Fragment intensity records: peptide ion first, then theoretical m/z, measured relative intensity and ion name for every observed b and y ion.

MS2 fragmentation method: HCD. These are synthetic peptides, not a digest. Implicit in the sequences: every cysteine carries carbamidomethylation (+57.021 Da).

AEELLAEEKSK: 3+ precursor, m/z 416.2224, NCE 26
(147.113 260) (y1)
(201.087 509) (b2)
(234.145 80) (y2)
(310.666 40) (y5 2+)
(330.130 150) (b3)
(346.185 160) (y6 2+)
(362.240 120) (y3)
(402.727 320) (y7 2+)
(443.214 100) (b4)
(459.269 180) (y8 2+)
(491.282 230) (y4)
(523.790 340) (y9 2+)
(556.298 70) (b5)
(588.311 200) (y10 2+)
(620.325 410) (y5)
(691.362 999) (y6)
(804.446 480) (y7)
(917.530 70) (y8)

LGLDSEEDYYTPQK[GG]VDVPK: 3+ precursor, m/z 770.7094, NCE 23
(147.113 60) (y1)
(171.113 120) (b2)
(244.166 390) (y2)
(284.197 120) (b3)
(343.234 90) (y3)
(399.224 230) (b4)
(458.261 100) (y4)
(512.793 999) (y8 2+)
(557.329 80) (y5)
(563.317 320) (y9 2+)
(726.380 80) (y11 2+)
(783.894 140) (y12 2+)
(848.415 160) (y13 2+)
(912.936 230) (y14 2+)
(956.452 569) (y15 2+)
(984.447 90) (b16 2+)
(1013.966 819) (y16 2+)
(1022.431 270) (b9)
(1024.579 869) (y8)
(1070.508 300) (y17 2+)
(1099.018 509) (y18 2+)
(1125.626 210) (y9)
(1185.495 180) (b10)
(1288.690 100) (y10)

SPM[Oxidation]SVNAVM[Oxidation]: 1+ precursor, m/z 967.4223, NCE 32
(166.053 467) (y1)
(185.092 193) (b2)
(265.122 677) (y2)
(332.127 677) (b3)
(336.159 145) (y3)
(419.159 999) (b4)
(450.202 306) (y4)
(518.228 387) (b5)
(549.270 64) (y5)
(632.271 548) (b6)
(636.302 64) (y6)
(703.308 902) (b7)
(802.376 258) (b8)
(880.390 64) (y8)

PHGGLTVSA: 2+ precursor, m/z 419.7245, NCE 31
(177.087 999) (y2)
(235.119 350) (b2)
(282.150 20) (b6 2+)
(292.140 50) (b3)
(349.162 80) (b4)
(462.246 230) (b5)
(547.309 60) (y6)
(563.294 460) (b6)
(662.362 200) (b7)
(749.394 40) (b8)

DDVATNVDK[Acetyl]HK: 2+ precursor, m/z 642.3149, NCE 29
(147.113 70) (y1)
(231.061 440) (b2)
(284.172 170) (y2)
(330.130 779) (b3)
(391.711 50) (y6 2+)
(401.167 240) (b4)
(442.235 220) (y7 2+)
(454.277 200) (y3)
(477.754 420) (y8 2+)
(502.214 110) (b5)
(527.288 290) (y9 2+)
(569.304 360) (y4)
(584.801 80) (y10 2+)
(616.257 20) (b6)
(668.373 240) (y5)
(715.326 50) (b7)
(782.416 500) (y6)
(883.463 999) (y7)
(954.500 969) (y8)
(1053.569 60) (y9)
(1137.517 30) (b10)

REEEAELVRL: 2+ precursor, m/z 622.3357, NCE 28
(132.102 40) (y1)
(286.151 110) (b2)
(288.203 50) (y2)
(372.662 40) (b6 2+)
(387.271 70) (y3)
(415.194 250) (b3)
(429.204 80) (b7 2+)
(478.738 40) (b8 2+)
(500.355 460) (y4)
(544.236 280) (b4)
(556.788 999) (b9 2+)
(615.273 90) (b5)
(629.398 60) (y5)
(700.435 360) (y6)
(744.316 719) (b6)
(829.478 240) (y7)
(857.400 480) (b7)
(956.468 370) (b8)
(958.520 170) (y8)
(1087.563 260) (y9)

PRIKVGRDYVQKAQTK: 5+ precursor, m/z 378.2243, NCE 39
(127.584 10) (b2 2+)
(147.113 290) (y1)
(184.126 10) (b3 2+)
(235.141 60) (y6 3+)
(248.160 400) (y2)
(254.161 999) (b2)
(269.849 10) (b7 3+)
(297.708 60) (b5 2+)
(308.191 290) (b8 3+)
(362.545 60) (b9 3+)
(367.245 90) (b3)
(376.219 70) (y3)
(395.568 10) (b10 3+)
(404.269 70) (b7 2+)
(438.254 10) (b11 3+)
(447.256 270) (y4)
(461.783 919) (b8 2+)
(495.340 200) (b4)
(504.632 10) (b13 3+)
(543.314 250) (b9 2+)
(575.351 70) (y5)
(592.849 110) (b10 2+)
(651.430 10) (b6)
(656.878 60) (b11 2+)
(703.410 10) (y6)

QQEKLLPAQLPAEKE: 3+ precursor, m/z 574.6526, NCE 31
(148.060 90) (y1)
(257.124 30) (b2)
(276.155 150) (y2)
(287.148 280) (y5 2+)
(314.177 10) (b5 2+)
(343.690 40) (y6 2+)
(370.719 20) (b6 2+)
(386.167 20) (b3)
(405.198 80) (y3)
(454.764 50) (b8 2+)
(476.235 70) (y4)
(491.764 210) (y9 2+)
(514.262 10) (b4)
(518.793 100) (b9 2+)
(548.306 10) (y10 2+)
(573.288 999) (y5)
(627.346 30) (b5)
(686.372 170) (y6)
(733.417 20) (y13 2+)
(740.430 80) (b6)
(814.430 60) (y7)
(885.468 50) (y8)
(908.520 30) (b8)
(982.520 100) (y9)
(1036.579 40) (b9)
(1149.663 10) (b10)

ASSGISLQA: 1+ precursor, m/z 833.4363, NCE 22
(218.114 200) (y2)
(303.130 50) (b4)
(331.198 110) (y3)
(416.214 320) (b5)
(418.230 410) (y4)
(503.246 350) (b6)
(531.314 40) (y5)
(588.335 320) (y6)
(616.330 789) (b7)
(675.367 190) (y7)
(744.389 999) (b8)
(762.399 30) (y8)

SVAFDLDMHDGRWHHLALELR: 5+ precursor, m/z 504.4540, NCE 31
(175.119 147) (y1)
(187.108 431) (b2)
(258.145 63) (b3)
(288.203 368) (y2)
(417.246 53) (y3)
(426.259 210) (y7 2+)
(463.262 63) (y11 3+)
(494.788 32) (y8 2+)
(530.330 137) (y4)
(547.290 179) (y13 3+)
(587.828 53) (y9 2+)
(590.970 294) (y14 3+)
(601.367 421) (y5)
(629.313 337) (y15 3+)
(667.008 431) (y16 3+)
(694.389 242) (y11 2+)
(705.350 999) (y17 3+)
(714.451 231) (y6)
(751.902 200) (y12 2+)
(754.373 168) (y18 3+)
(778.052 21) (y19 3+)
(820.432 189) (y13 2+)
(851.510 95) (y7)
(885.952 63) (y14 2+)
(943.466 105) (y15 2+)

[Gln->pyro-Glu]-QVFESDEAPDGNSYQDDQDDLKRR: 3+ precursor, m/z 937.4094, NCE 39
(175.119 999) (y1)
(286.703 100) (y4 2+)
(344.217 70) (y5 2+)
(358.176 460) (b3)
(459.315 50) (y3)
(465.759 200) (y7 2+)
(487.219 110) (b4)
(523.273 230) (y8 2+)
(572.399 370) (y4)
(580.786 40) (y9 2+)
(687.426 260) (y5)
(726.347 80) (y11 2+)
(769.863 90) (y12 2+)
(802.453 40) (y6)
(855.396 500) (y14 2+)
(912.909 120) (y15 2+)
(930.512 160) (y7)
(961.435 180) (y16 2+)
(996.954 90) (y17 2+)
(1045.538 90) (y8)
(1061.475 60) (y18 2+)